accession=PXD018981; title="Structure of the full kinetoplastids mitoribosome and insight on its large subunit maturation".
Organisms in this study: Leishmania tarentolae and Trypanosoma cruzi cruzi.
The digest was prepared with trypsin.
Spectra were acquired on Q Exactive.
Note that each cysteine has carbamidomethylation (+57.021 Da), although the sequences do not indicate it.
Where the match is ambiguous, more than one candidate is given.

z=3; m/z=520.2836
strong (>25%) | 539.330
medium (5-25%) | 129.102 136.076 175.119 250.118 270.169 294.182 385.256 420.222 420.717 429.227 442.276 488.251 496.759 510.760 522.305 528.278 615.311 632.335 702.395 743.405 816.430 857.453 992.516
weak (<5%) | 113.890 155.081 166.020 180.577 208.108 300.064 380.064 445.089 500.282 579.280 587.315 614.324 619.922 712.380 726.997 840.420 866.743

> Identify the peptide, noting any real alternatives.
RLEESKNYPGPIR (almost certain)

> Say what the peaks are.
mz,ion
136.08,imm Y
155.08,internal PG
175.12,y1
270.17,y5 2+
385.26,y3
420.22,b7-H2O 2+
420.72,b7-NH3 2+
429.23,b7 2+
442.28,y4
500.28,a4
510.76,b8 2+
522.31,y5-NH3
528.28,b4
539.33,y5
579.28,b10-NH3 2+
587.32,a5
615.31,b5
702.40,y6
743.41,b6
816.43,y7
840.42,b7-NH3
857.45,b7

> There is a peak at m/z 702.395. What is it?
Assignment for m/z 702.395: y6, i.e. the last 6 residues (YPGPIR), charge 1+.

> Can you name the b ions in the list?
b4, b5, b6, b7 and b8.

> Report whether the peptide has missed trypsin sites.
The count is 2, after R1 and K6.